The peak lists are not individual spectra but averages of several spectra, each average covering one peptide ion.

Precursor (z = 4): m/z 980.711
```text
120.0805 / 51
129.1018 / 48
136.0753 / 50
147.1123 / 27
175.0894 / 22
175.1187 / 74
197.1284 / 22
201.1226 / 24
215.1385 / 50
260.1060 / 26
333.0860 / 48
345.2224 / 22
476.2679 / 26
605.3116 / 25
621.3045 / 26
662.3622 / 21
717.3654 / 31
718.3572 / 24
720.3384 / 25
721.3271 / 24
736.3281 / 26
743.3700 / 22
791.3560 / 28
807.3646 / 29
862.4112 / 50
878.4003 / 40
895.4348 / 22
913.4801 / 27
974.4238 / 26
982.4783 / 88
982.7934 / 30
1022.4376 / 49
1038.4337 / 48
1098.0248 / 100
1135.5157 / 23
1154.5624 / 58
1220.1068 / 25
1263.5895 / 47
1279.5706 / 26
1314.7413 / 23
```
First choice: AMQQILSQPHRPTAVFC[Carbamidomethyl]GGDIMAM[Oxidation]GALC[Carbamidomethyl]AADEMGLR - 0.70 or AMQQILSQPHRPTAVFC[Carbamidomethyl]GGDIM[Oxidation]AMGALC[Carbamidomethyl]AADEMGLR - 0.15 or something unlisted - 0.15
The peaks do not settle the modification site.
Protein match: HTH-type transcriptional repressor PurR (purR, P0ACP7)
Taxon: Escherichia coli
Fragment ions (first sequence):
```text
120.0805 / 51 [Imm-F]
129.1018 / 48 [unknown]
136.0753 / 50 [unknown]
147.1123 / 27 [unknown]
175.0894 / 22 [a2]
175.1187 / 74 [y1]
197.1284 / 22 [unknown]
201.1226 / 24 [int. LS]
215.1385 / 50 [unknown]
260.1060 / 26 [int. MQ]
333.0860 / 48 [unknown]
345.2224 / 22 [y3]
476.2679 / 26 [y4]
605.3116 / 25 [y5]
621.3045 / 26 [unknown]
662.3622 / 21 [unknown]
717.3654 / 31 [unknown]
718.3572 / 24 [unknown]
720.3384 / 25 [y6]
721.3271 / 24 [unknown]
736.3281 / 26 [unknown]
743.3700 / 22 [unknown]
791.3560 / 28 [y7]
807.3646 / 29 [unknown]
862.4112 / 50 [y8]
878.4003 / 40 [unknown]
895.4348 / 22 [unknown]
913.4801 / 27 [unknown]
974.4238 / 26 [unknown]
982.4783 / 88 [unknown]
982.7934 / 30 [unknown]
1022.4376 / 49 [y9]
1038.4337 / 48 [unknown]
1098.0248 / 100 [b20++]
1135.5157 / 23 [y10]
1154.5624 / 58 [b21++]
1220.1068 / 25 [b22++]
1263.5895 / 47 [y12]
1279.5706 / 26 [unknown]
1314.7413 / 23 [unknown]
```

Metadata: The sample is from Escherichia coli. The data were collected using HCD fragmentation.